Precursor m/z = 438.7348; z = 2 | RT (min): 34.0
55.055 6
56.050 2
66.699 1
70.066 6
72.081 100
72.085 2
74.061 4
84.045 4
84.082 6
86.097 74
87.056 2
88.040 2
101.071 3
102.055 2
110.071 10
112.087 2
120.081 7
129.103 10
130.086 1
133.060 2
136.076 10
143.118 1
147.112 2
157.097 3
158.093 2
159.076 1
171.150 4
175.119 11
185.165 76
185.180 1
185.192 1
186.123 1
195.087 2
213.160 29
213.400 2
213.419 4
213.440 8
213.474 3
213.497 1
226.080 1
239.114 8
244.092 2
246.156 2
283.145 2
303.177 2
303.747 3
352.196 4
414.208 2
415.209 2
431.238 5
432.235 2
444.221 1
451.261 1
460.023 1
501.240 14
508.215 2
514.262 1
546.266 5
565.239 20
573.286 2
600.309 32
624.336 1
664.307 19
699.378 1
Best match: LVVGGM[+15.9949]ER (95%)
PTMs: oxidation on M6
Formula: C36H65N11O12S
Theoretical neutral mass: 875.4535 Da
Explained intensity: 74%
Bonds covered: 4 of 7
Protein match: Lysine--tRNA ligase (lysS, A0ABN9YSJ0)
Residues: 239-246
Precursor neutral mass: 875.455 Da
Residues whose order the peaks leave open: L1-V2, G5-E7
What each peak is: 72.081 is immonium V | 84.045 is immonium E-18 | 86.097 is immonium L/I | 102.055 is immonium E | 112.087 is immonium R-17 | 129.103 is internal VG-28 | 157.097 is internal VG | 158.093 is y1-17 | 175.119 is y1 | 185.165 is a2 | 213.160 is b2 | 444.221 is y4-64 | 501.240 is y5-64 | 508.215 is y4 | 565.239 is y5 | 600.309 is y6-64 | 664.307 is y6 | 699.378 is y7-64

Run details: Species sampled: Fructobacillus tropaeoli. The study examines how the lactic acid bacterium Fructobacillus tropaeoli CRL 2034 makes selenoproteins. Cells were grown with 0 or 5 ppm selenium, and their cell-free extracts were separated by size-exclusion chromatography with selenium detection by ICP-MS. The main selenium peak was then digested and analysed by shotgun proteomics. Proteolysis: trypsin. Instrument: Q Exactive HF; fragmentation: HCD.